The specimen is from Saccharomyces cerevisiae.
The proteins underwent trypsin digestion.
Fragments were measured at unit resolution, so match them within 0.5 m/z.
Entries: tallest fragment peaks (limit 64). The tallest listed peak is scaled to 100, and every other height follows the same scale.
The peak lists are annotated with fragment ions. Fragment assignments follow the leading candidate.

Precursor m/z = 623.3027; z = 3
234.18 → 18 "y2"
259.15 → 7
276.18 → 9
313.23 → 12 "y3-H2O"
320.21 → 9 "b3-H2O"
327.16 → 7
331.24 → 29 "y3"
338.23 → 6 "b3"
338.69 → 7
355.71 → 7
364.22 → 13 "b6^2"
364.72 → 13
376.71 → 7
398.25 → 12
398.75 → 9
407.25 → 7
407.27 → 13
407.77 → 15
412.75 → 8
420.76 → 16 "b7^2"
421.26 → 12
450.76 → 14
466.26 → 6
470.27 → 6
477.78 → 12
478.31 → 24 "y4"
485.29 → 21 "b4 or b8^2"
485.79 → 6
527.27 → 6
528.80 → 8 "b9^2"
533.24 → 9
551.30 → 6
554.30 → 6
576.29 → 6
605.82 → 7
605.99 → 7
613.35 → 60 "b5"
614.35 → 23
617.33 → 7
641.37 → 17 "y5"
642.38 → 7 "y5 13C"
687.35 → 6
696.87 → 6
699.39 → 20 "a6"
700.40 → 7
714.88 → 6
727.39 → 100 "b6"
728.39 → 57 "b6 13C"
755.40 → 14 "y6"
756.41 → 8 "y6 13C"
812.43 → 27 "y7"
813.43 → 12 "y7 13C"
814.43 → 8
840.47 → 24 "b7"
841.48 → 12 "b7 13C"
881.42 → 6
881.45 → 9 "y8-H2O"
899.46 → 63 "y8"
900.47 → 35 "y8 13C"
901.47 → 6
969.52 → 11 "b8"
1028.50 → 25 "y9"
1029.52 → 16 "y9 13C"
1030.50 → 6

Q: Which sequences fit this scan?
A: SLHFQNIESGNYFPSK (firm)

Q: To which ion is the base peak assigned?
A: The peak at m/z 727.39 is the ion b6, which here means the first 6 residues (SLHFQN), charge 1+.